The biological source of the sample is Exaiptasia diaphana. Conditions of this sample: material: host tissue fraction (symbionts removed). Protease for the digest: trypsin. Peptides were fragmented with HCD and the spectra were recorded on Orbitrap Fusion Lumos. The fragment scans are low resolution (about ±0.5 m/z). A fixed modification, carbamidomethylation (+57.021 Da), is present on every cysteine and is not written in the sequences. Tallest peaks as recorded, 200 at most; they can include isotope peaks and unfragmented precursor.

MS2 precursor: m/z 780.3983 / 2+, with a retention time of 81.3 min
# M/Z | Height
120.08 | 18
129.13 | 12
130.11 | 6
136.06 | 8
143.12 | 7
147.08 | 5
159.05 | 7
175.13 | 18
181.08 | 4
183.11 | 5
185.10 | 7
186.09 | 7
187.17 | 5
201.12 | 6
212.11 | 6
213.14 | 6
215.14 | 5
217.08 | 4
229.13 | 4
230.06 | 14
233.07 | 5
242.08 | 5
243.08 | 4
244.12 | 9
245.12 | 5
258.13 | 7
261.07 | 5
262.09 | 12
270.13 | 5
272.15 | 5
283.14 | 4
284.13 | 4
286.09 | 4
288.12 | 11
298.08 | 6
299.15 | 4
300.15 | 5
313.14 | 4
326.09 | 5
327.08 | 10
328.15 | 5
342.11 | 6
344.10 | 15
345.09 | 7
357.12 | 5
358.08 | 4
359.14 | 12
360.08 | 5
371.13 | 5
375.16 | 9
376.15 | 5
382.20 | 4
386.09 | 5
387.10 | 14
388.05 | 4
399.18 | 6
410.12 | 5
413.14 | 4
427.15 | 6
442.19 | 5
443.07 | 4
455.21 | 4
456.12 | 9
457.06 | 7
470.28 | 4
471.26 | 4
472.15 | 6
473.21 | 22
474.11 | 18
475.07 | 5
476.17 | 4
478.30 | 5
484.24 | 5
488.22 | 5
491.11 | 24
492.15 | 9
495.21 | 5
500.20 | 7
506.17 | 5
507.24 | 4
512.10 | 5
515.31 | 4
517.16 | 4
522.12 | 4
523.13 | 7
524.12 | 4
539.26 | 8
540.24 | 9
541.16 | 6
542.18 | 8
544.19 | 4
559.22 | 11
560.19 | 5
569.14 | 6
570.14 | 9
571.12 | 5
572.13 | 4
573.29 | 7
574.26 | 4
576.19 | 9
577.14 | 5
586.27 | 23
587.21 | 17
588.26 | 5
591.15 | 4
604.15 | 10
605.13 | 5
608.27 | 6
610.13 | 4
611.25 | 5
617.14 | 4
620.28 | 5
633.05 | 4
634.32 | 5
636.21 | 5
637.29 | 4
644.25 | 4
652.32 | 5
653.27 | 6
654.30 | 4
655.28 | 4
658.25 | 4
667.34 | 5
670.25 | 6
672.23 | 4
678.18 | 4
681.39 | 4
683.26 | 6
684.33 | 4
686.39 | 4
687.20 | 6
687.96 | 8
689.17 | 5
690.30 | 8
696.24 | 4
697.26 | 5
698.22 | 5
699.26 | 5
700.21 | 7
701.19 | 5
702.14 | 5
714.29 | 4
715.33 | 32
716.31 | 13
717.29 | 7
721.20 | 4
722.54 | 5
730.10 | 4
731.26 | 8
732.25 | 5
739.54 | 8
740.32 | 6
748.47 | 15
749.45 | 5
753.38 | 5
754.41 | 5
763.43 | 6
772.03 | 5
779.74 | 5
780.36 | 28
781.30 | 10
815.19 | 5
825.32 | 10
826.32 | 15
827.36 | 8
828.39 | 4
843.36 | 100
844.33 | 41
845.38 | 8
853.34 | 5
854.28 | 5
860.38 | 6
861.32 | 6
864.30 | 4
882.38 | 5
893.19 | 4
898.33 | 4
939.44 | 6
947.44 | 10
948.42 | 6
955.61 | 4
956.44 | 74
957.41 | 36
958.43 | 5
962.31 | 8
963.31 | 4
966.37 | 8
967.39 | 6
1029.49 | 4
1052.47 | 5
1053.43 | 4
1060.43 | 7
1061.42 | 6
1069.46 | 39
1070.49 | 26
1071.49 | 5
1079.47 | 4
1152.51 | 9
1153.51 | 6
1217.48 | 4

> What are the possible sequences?
DNNM[Oxidation]LIQELNALR (confident)

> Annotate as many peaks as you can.
ion	m/z
y1	175.13
y2	288.12
y3	359.14
y4	473.21
y5	586.27
y6	715.33
y7	843.36
y8	956.44
b2	230.06
b3	344.10
b4	491.11
b5	604.15
y4-NH3	456.12
b3-H2O	326.09
b3-NH3	327.08
b6-NH3	700.21
a5	576.19
y9 or b9-H2O	1069.46
b4 M+1	492.15
b5 M+1	605.13
y6 M+1	716.31
y7 M+1	844.33
y8 M+1	957.41

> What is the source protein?
Uncharacterized protein (A0A913WWE5), residues 1737 to 1749.

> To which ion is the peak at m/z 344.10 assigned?
m/z 344.10 is due to b3, that is, the first 3 residues (DNN), charge 1+.

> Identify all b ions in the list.
b2, b3, b4 and b5.